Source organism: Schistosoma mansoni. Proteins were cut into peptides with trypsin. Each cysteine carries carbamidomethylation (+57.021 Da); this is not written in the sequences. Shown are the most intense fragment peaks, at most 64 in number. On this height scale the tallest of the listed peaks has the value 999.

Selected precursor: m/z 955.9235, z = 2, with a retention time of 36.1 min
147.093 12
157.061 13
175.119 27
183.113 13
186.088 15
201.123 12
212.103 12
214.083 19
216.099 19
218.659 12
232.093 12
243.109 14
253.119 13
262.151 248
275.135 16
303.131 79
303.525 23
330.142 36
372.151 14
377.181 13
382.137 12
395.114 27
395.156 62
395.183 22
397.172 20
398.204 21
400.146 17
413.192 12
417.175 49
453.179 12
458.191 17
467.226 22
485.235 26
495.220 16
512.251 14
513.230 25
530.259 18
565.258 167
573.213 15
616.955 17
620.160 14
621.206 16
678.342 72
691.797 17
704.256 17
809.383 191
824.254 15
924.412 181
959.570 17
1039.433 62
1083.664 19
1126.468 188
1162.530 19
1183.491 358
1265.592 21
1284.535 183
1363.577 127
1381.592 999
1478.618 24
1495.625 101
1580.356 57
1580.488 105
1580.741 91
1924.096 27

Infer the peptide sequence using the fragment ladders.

The precursor ion at m/z 955.9235 carries charge 2+, so its neutral mass is 1909.832 Da.

The y ions, taken from the C-terminus, build up from water plus a proton (19.018):
y1 175.119: +156.101 = R
y2 262.151: +87.032 = S
y3 377.181: +115.030 = D
y5 565.258: +188.077 = maybe G + M, or S + T; order not shown
y6 678.342: +113.084 = L/I
y7 809.383: +131.041 = M
y8 924.412: +115.029 = D
y9 1039.433: +115.021 = D
y10 1126.468: +87.035 = S
y11 1183.491: +57.023 = G
y12 1284.535: +101.044 = T
y13 1381.592: +97.057 = P
y14 1495.625: +114.033 = N
Subtract the last y ion from the whole peptide (MH+): 415.21 = residues not identified by this step

b ions in order from the N-terminus, measured from a proton (1.007):
b2 201.123: +200.116 = maybe L/I + S, or T + V; order not shown
b(n) 530.259: +329.136 = residues not identified by this step

Joining the ladders at b 201.123 and y 1495.625: 215.10 = maybe N + T, or Q + S; order not shown

These singly charged ions give only part of the sequence: <200.116><215.10>NPTGSDDML<188.077>DSR. L stands for leucine or isoleucine, which have the same mass.

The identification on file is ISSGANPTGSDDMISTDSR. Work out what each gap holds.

The gap of 200.116 is IS, calculated 200.116.
The gap of 215.10 is SGA, calculated 215.091.
The gap of 188.077 is ST, calculated 188.080.
Whole peptide: calculated 1909.832 Da, measured 1909.832.

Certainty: 99%
Fragment assignments:
175.119	y1+
183.113	b2-H2O+
186.088	int AN
201.123	b2+
212.103	int NP
214.083	int SSG-H2O
216.099	int SGA
232.093	int SSG
243.109	int GAN
262.151	y2+
303.131	int SSGA
330.142	int SGAN
377.181	y3+
398.204	b5-H2O+
458.191	int PTGSD
512.251	b6-H2O+
513.230	b6-NH3+
530.259	b6+
565.258	y5+
573.213	int PTGSDD
678.342	y6+
809.383	y7+
924.412	y8+
1039.433	y9+
1126.468	y10+
1183.491	y11+
1284.535	y12+
1363.577	y13-H2O+
1381.592	y13+
1478.618	y14-NH3+
1495.625	y14+